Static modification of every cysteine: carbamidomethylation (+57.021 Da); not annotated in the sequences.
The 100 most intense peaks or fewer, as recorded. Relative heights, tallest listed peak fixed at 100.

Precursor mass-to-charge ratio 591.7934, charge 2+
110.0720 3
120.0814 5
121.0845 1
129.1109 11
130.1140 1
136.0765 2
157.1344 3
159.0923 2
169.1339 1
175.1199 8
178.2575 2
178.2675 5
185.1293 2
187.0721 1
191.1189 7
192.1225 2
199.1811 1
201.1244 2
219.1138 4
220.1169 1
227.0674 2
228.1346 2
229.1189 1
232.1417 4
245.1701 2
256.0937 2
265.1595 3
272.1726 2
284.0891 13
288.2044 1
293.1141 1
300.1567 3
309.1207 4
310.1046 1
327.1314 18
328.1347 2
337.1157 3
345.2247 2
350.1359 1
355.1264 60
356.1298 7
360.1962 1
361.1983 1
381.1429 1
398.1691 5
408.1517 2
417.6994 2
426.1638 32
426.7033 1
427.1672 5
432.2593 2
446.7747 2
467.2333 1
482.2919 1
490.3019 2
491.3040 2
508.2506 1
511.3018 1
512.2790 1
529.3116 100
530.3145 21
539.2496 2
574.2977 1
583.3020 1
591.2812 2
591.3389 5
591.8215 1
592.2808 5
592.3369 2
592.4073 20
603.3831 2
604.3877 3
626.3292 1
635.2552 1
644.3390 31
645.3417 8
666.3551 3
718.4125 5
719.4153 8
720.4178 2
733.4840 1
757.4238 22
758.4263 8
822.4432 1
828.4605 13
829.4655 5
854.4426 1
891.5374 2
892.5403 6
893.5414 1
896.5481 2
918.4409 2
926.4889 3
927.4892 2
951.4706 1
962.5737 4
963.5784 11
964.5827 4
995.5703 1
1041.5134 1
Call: [Gln->pyro-Glu]-QDGAALDPSLGR, near certain
Theoretical neutral mass: 1181.5677 Da
Precursor error: +3.9 ppm
Explained intensity: 67%
Bond coverage: 10 of 11
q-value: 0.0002
Protein: NADH-quinone oxidoreductase (nuoG1, Q2K9S6)
Protein positions: 348-359
Species: Rhizobium etli
Measured neutral mass: 1181.572 Da
What each peak is:
157.13 internal-AL-CO
175.12 y1
185.13 internal-AL
201.12 internal-SL
227.07 b2
229.12 internal-LD
232.14 y2
256.09 a3
284.09 b3
300.16 internal-ALD
327.13 a4
328.13 a4 M+1
337.12 b4-H2O
345.22 y3
355.13 b4
356.13 b4 M+1
398.17 a5
408.15 b5-H2O
426.16 b5
427.17 b5 M+1
432.26 y4
511.30 y5-H2O
529.31 y5
530.31 y5 M+1
539.25 b6
626.33 y6-H2O
644.34 y6
645.34 y6 M+1
757.42 y7
758.43 y7 M+1
828.46 y8
829.47 y8 M+1

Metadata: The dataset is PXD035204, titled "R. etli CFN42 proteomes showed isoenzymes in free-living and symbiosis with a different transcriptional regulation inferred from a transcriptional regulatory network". Sampled organism(s): Rhizobium etli CFN 42. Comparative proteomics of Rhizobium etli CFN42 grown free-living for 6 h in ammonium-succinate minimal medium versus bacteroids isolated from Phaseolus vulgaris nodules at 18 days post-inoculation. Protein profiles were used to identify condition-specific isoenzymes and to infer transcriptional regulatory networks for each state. Recorded for this sample: strain: CFN42; material: bacteroids from root nodules; setting: symbiosis with Phaseolus vulgaris; time: 18 days post-inoculation. The protein sample was treated with trypsin for digestion. The instrument was LTQ, and the fragmentation method was HCD.